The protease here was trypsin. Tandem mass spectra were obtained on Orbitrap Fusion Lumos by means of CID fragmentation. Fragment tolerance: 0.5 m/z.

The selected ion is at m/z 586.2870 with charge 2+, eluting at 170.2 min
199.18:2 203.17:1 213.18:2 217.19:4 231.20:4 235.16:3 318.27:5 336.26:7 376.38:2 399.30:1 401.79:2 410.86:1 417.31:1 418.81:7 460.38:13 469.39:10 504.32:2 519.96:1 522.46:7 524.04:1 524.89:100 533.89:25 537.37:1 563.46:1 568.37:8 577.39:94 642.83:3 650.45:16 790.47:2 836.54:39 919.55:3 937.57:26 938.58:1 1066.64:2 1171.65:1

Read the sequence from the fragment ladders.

The precursor at m/z 586.2870, charge 2+, has a neutral mass of 1170.559 Da.

y ladder, read from the C-terminal end, beginning with water plus a proton (19.018):
y2 235.16: +216.14 = a gap (could be D + T, or E + S, in either order)
y3 336.26: +101.10 = T
y4 522.46: +186.20 = W
Last y ion to whole peptide (MH+): 649.11 = a stretch of undetermined residues

b series, N-terminal end first, starting from the mass of a proton (1.007):
b2 537.37: +536.36 = a gap (could be C(+57.02) + F, or C(+57.02) + M(+15.99), after taking off the terminal +229.16, in either order)
b3 650.45: +113.08 = L/I
b4 836.54: +186.09 = W
b5 937.57: +101.03 = T
b6 1066.64: +129.07 = E
Last b -> MH+ - H2O (whole peptide): 86.92 = S

These singly charged ions give only part of the sequence: [gap 536.36]LWTES. Leu and Ile weigh the same, so both are written L.

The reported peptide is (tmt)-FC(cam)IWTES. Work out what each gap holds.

(tmt)-FC(cam) weighs 536.262, for the gap of 536.36.
Total: 1170.558 Da calculated, 1170.559 Da from the precursor.

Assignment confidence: secure, 99%
Assigned peaks: y2-H2O (217.19) | y2 (235.16) | y3-H2O (318.27) | y3 (336.26) | y4-H2O (504.32) | y4 (522.46) | b2 (537.37) | precursor-H2O(2+) (577.39) | b3 (650.45) | b4 (836.54) | b5-H2O (919.55) | b5 (937.57) | b5 M+1 (938.58) | b6 (1066.64)